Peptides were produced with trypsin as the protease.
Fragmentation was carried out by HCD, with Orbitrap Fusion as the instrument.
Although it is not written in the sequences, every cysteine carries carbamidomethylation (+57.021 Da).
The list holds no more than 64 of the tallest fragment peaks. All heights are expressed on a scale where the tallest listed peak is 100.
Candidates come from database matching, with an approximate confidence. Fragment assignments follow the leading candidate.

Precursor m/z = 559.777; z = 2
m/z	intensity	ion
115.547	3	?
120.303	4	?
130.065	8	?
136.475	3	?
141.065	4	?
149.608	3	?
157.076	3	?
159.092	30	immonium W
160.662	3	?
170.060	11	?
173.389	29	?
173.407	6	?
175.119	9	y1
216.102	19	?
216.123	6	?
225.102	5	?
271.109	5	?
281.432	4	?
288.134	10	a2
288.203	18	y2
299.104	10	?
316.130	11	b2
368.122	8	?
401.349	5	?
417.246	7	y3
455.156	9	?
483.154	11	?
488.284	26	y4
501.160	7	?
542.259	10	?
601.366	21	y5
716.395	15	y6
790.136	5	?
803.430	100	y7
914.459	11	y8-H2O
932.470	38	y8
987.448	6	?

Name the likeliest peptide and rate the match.
WESDIAEIR
How sure: 99%
Other candidates: none in contention